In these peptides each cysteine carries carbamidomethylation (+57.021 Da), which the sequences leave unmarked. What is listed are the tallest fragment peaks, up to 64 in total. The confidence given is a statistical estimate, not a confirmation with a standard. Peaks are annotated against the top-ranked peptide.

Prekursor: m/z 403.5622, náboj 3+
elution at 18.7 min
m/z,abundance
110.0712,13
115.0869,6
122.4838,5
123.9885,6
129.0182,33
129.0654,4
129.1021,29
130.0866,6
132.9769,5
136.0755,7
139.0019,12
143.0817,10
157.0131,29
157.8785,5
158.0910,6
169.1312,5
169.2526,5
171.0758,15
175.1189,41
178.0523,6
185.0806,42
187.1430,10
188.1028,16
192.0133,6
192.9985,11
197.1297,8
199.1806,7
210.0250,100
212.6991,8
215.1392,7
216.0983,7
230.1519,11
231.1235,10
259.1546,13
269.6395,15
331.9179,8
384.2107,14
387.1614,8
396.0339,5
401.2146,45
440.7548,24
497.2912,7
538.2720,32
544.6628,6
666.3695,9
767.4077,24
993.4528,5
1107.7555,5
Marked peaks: 175.1189: y1; 401.2146: y3; 538.2720: y4; 269.6395: y4²⁺; 666.3695: y5; 767.4077: y6; 384.2107: y6²⁺; 440.7548: y7²⁺; 497.2912: y8²⁺; 216.0983: b2; 158.0910: y1-NH3; 188.1028: a2; 110.0712: imm. H
Proposed peptides:
1. NTLITKHPER (99%)
Modifications: none; Calculated monoisotopic mass: 1207.6673 Da; Backbone bonds with an ion: 7 of 9; Observed mass: 1207.665 Da

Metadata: The study's record names Mus musculus and Rattus norvegicus. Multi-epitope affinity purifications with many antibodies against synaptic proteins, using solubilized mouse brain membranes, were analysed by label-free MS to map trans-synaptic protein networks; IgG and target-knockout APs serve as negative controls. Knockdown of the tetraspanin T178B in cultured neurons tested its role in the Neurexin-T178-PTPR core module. Proteins were subjected to digestion with trypsin.